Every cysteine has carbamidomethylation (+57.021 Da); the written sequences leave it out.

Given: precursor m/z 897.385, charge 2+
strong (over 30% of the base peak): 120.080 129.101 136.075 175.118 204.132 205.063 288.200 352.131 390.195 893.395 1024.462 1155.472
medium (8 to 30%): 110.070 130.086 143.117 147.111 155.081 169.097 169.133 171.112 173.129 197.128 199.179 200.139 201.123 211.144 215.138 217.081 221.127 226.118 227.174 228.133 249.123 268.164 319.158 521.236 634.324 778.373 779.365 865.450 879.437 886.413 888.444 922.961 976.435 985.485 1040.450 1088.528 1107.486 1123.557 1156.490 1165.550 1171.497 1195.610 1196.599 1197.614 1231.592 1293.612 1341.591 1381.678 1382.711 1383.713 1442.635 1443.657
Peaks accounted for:
y1 +K 147.111
y2 +G 204.132
y3 +D 319.158
y4 +A 390.195
y5 +M 521.236
y6 +L 634.324
y8 +GS 778.373
y9 +D 893.395
y11 +MM 1155.472
y13 +SV 1341.591
y14 +T 1442.635
b2 +M(ox)G 205.063
b3 +F 352.131
y1-H2O 129.101
y1-NH3 130.086
immonium F 120.080
Interpretation: M(ox)GFTSVMMDGSLMADGK, firm, 99%
Mods: oxidation on M1
Elemental formula: C73H120N18O26S4
Intensity explained: 40%
Bond coverage: 12 of 16
Residues whose order the peaks leave open: M1-G2, S5-V6, G10-S11

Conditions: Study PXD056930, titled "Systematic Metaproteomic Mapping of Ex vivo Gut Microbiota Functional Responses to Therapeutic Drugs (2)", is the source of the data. The sample: organism: human gut metagenome; material: feces (ex vivo cultured gut microbiota). The digesting enzyme was trypsin. Spectra were acquired by HCD fragmentation; the instrument was Orbitrap Exploris 480.